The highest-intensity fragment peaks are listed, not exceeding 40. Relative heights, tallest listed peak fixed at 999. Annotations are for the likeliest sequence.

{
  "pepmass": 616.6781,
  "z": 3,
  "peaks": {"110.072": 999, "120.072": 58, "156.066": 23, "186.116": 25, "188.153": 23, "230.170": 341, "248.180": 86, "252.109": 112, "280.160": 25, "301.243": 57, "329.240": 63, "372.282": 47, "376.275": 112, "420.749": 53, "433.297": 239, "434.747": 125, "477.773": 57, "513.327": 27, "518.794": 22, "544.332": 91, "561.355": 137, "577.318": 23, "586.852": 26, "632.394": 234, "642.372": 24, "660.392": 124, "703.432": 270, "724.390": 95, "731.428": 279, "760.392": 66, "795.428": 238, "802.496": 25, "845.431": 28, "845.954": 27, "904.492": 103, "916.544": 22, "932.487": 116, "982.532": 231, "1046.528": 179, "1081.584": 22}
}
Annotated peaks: y1 376.275; y2 433.297; y3 561.355; y4 632.394; y5 703.432; y6 802.496; y7 916.544; b3 577.318; b4 724.390; b5 795.428; b6 932.487; b7 1046.528; y3-NH3 544.332; y8-NH3^2+ 518.794; b3-CH4SO 513.327; b4-CH4SO 660.392; b5-CH4SO 731.428; b7-CH4SO 982.532; a6 904.492; HN internal 252.109; imm(H) 110.072; cleaved tag 230.170
Proposed peptide: [TMT6plex]-M[Oxidation]ISFAHNVAAQGK[TMT6plex]
How sure: almost certain, 99%
Mods: a TMT 6/10/11-plex tag on the N-terminus, oxidation on M1 and a TMT 6/10/11-plex tag on K13
Formula: C76[13C]8H136N20[15N]2O22S
Calculated monoisotopic mass: 1847.0129 Da
Mass error: -0.3 ppm
Intensity explained: 83%
Bond coverage: 10 of 12
Measured neutral mass: 1847.012 Da
Termini: one end was not made by the enzyme
Stretches of unproven order: M1-S3

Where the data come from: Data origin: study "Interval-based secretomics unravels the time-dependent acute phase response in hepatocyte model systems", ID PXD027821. Organism: Homo sapiens. Experimental condition: material: secretome (cell culture supernatant). Proteolysis was carried out with trypsin. Instrument of acquisition: Q Exactive.